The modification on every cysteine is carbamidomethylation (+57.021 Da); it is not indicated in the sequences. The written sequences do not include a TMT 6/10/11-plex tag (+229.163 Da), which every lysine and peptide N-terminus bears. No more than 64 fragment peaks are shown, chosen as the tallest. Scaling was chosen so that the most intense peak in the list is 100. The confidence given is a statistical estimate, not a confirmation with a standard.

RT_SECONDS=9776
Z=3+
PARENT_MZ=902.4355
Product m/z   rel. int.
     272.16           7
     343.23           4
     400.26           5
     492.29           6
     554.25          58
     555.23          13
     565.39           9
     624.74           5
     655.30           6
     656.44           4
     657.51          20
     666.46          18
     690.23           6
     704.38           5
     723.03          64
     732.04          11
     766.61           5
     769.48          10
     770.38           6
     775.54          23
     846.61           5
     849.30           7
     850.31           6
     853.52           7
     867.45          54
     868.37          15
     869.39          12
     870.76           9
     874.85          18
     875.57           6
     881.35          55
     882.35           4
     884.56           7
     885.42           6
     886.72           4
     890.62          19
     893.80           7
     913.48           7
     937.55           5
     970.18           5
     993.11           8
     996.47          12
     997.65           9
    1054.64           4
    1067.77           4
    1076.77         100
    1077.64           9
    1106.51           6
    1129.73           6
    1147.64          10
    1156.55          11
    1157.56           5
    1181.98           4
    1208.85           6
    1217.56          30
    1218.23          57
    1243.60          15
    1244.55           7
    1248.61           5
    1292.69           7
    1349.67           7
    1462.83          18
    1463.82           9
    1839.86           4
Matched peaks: 1076.77 = b18(2+); 723.03 = b12-H2O(2+); 554.25 = y5; 867.45 = y8; 1217.56 = b21(2+); 775.54 = b13(2+); 666.46 = b11-H2O(2+); 1462.83 = b12; 1243.60 = y11; 868.37 = y8+i; 555.23 = y5+i; 996.47 = y9; 1156.55 = y10; 732.04 = b12(2+); 1147.64 = b9; 997.65 = y9+i; 1463.82 = b12+i; 1244.55 = y11+i; 272.16 = y2; 913.48 = b7; 853.52 = y15(2+); 1349.67 = b11; 655.30 = y6; 1157.56 = y10+i; 846.61 = b14-H2O(2+); 1248.61 = b10; 400.26 = b2; 343.23 = y3; 1067.77 = b18-H2O(2+)
Top candidate: GIPSEAESFTTLSCEPDTPNAPR
Confidence: firm, 99%
Modified residues: only the fixed ones
Formula: C112[13C]4H182N29[15N]O42S
Calculated mass: 2704.2853 Da
Bond coverage: 14 of 22
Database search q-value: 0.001
Protein: Fibronectin type III domain containing 3a (Fndc3a, A0A8I6AXU9)
Location: 376-398
Organism: Rattus norvegicus
Neutral mass: 2704.285 Da

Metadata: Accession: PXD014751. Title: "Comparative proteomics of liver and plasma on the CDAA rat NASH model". The sample derives from Rattus norvegicus. Experimental condition: strain: Han Wistar (RjHan:WI); time: 12 weeks on diet; diet: CDAA and CSAA animals mixed in one TMT plex. Protein digestion was performed with trypsin. Instrument: Orbitrap Fusion Lumos (fragmentation by CID). Low-resolution MS/MS; allow 0.5 m/z on fragment masses.